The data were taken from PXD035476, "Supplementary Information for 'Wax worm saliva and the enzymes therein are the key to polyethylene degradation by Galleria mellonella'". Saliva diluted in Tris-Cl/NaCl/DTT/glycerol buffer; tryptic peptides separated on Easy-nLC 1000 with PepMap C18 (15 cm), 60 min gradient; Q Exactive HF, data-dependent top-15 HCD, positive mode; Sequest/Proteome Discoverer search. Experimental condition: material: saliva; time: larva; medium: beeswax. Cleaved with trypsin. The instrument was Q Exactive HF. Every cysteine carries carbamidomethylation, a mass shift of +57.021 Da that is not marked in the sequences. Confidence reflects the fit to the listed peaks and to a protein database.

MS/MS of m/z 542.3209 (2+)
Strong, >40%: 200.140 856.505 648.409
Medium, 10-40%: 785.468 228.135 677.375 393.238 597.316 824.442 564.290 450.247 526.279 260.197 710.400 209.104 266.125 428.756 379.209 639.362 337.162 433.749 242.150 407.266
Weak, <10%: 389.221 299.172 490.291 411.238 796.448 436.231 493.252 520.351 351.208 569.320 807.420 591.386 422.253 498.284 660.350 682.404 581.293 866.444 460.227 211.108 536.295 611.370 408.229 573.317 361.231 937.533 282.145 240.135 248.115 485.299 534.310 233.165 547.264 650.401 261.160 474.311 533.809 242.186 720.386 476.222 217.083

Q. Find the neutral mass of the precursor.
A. Taking the proton mass 1.00728 off the m/z and then multiplying by 2 gives 1082.627 Da.

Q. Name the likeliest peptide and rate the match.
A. NIAHGALFLK
Match confidence: 0.99
Runners-up: nothing close

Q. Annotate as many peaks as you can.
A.
  200.140 a(2)
  209.104 int AH
  211.108 b(2)-NH3
  228.135 b(2)
  233.165 int LF-CO
  242.150 int GAL
  242.186 y(2)-H2O
  260.197 y(2)
  261.160 int LF
  266.125 int AHG
  282.145 b(3)-NH3
  299.172 b(3)
  337.162 int AHGA
  379.209 int IAHG
  389.221 int GALF
  393.238 y(7)++
  407.266 y(3)
  428.756 y(8)++
  436.231 b(4)
  476.222 b(5)-NH3
  485.299 y(9)++
  493.252 b(5)
  520.351 y(4)
  533.809 precursor-NH3++
  534.310 precursor-NH3++ isotope
  536.295 a(6)
  547.264 b(6)-NH3
  564.290 b(6)
  591.386 y(5)
  648.409 y(6)
  660.350 b(7)-NH3
  677.375 b(7)
  785.468 y(7)
  796.448 a(8)
  807.420 b(8)-NH3
  824.442 b(8)
  856.505 y(8)
  937.533 b(9)

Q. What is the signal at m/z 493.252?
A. m/z 493.252 represents b(5), namely the first 5 residues (NIAHG), charge 1+.